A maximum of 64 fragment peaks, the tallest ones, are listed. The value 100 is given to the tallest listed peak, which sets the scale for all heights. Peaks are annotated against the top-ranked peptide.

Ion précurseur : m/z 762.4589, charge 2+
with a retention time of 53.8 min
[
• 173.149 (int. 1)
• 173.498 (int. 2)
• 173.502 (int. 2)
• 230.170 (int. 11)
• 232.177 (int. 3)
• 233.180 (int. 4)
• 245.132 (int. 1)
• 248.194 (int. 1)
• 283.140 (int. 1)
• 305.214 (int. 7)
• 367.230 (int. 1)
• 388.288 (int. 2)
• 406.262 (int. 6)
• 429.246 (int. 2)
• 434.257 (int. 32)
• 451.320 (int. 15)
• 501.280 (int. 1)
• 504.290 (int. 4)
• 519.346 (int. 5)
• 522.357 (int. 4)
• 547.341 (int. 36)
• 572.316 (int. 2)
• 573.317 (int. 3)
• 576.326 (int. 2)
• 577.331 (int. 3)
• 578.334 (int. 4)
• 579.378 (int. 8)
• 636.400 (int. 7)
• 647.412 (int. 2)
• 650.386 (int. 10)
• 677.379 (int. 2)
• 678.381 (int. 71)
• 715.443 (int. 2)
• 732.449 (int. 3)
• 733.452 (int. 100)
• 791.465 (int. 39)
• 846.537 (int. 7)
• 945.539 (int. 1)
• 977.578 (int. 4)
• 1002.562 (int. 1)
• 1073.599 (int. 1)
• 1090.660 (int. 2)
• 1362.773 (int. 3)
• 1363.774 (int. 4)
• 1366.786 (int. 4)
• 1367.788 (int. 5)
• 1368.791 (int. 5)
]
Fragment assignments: 245.13 (internal LM) | 283.14 (internal PGGA) | 305.21 (whole tag) | 367.23 (y5^2) | 406.26 (a1) | 434.26 (b1) | 451.32 (y1) | 519.35 (a2) | 522.36 (y2) | 547.34 (b2) | 579.38 (y3) | 636.40 (y4) | 650.39 (a3) | 678.38 (b3) | 733.45 (y5) | 791.47 (b4) | 846.54 (y6) | 945.54 (b6) | 977.58 (y7) | 1002.56 (b7) | 1073.60 (b8) | 1090.66 (y8)
Leading candidate: [TMTpro]-ELMIPGGAK[TMTpro]
Estimated probability: 99%
Next best: none
Modified residues: a TMTpro tag on the N-terminus and a TMTpro tag on K9; Elemental formula: C56[13C]14H120N12[15N]4O18S; Calculated monoisotopic mass: 1522.9038 Da; Precursor error: -0.4 ppm; Explained intensity: 82%; Cleavages seen: 8 of 8; Protein match: Dihydropyrimidinase-related protein 5 (Dpysl5, Q9JHU0); Location: 41-49; Residues whose order the peaks leave open: none

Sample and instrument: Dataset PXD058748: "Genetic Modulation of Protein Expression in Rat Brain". Derived from Rattus norvegicus. Brain proteomes of two parental rat strains and 29 HXB/BXH recombinant inbred strains were profiled by TMT-based proteomics to map genetic regulation of protein expression. Runs are fractions of pooled TMT-labelled samples, so individual strains are mixed within each run. The sample: material: whole brain. Digestion of the proteins employed trypsin. Instrument: Orbitrap Fusion (fragmentation by HCD).